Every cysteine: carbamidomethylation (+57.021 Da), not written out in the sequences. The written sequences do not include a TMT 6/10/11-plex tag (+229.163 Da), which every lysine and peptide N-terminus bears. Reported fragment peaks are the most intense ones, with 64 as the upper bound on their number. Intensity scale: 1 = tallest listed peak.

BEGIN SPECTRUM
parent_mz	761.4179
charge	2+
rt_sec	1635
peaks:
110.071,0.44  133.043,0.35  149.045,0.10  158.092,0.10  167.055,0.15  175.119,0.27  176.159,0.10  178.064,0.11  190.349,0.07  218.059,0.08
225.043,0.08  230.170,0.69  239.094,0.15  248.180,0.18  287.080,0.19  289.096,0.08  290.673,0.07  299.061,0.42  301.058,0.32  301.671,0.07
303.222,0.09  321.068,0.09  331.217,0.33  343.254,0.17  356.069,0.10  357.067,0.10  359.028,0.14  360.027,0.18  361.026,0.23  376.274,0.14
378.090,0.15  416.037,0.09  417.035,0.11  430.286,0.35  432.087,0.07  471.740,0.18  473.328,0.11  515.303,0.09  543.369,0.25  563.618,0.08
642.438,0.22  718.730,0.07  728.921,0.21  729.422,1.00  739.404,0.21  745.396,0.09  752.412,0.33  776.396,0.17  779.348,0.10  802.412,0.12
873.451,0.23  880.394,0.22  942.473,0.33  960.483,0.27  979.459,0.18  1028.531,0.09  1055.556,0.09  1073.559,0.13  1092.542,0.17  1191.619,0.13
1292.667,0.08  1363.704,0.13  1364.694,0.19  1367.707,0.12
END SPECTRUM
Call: TVLVTGGTGSMGGR
Reliability: strong, 90%
Modified residues: only the fixed ones
Chemical formula: C60[13C]4H113N18[15N]O21S
Calculated mass: 1520.8184 Da
Error: +1.9 ppm
Explained intensity: 29%
Precursor neutral mass: 1520.821 Da
Ions assigned: {"158.092": "y(1)-NH3", "175.119": "y(1)", "230.170": "intact tag", "303.222": "a(1)", "331.217": "b(1)", "430.286": "b(2)", "543.369": "b(3)", "642.438": "b(4)", "752.412": "precursor-H2O++", "779.348": "y(9)", "880.394": "y(10)", "979.459": "y(11)", "1092.542": "y(12)", "1191.619": "y(13)"}

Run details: Organism(s): Oceanidesulfovibrio marinus. Sample details: run type: fraction series; strain: CS1; material: cells. The proteins underwent trypsin digestion. MS2 spectra: HCD, acquired on Q Exactive Plus.